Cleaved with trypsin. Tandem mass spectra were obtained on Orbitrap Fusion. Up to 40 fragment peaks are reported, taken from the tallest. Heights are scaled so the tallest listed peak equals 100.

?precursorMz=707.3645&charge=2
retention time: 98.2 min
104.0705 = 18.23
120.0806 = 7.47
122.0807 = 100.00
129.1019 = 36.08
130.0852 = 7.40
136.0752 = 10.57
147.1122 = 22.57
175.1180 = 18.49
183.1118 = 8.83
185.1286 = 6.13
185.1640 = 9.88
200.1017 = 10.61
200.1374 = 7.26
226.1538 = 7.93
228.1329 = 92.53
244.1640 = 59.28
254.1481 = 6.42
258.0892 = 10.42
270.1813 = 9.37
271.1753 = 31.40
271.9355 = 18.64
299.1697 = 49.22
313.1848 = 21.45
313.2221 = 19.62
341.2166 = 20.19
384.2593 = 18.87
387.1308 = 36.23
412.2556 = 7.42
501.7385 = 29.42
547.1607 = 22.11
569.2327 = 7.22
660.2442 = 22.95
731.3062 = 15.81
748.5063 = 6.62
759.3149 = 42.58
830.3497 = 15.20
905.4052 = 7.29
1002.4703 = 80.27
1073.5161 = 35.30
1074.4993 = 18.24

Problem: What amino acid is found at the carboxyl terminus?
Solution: K = lysine.

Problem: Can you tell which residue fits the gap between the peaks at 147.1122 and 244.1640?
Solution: Difference 97.0518, in line with proline (P) (residue mass 97.0528).

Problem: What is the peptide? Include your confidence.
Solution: AGVIAPC[Carbamidomethyl]EC[Carbamidomethyl]IVPK
Assignment confidence: 0.99

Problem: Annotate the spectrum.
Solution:
* 147.1122 = y(1)
* 244.1640 = y(2)
* 1002.4703 = y(8)
* 501.7385 = y(8)++
* 1073.5161 = y(9)
* 228.1329 = b(3)
* 341.2166 = b(4)
* 412.2556 = b(5)
* 129.1019 = y(1)-H2O
* 130.0852 = y(1)-NH3
* 226.1538 = y(2)-H2O
* 200.1374 = a(3)
* 313.2221 = a(4)
* 384.2593 = a(5)
* 270.1813 = int(GVI)
* 387.1308 = int(PC[Carbamidomethyl]E)
* 547.1607 = int(PC[Carbamidomethyl]EC[Carbamidomethyl])
* 660.2442 = int(PC[Carbamidomethyl]EC[Carbamidomethyl]I)
* 759.3149 = int(PC[Carbamidomethyl]EC[Carbamidomethyl]IV)

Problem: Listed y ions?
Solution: y1, y2, y8 and y9.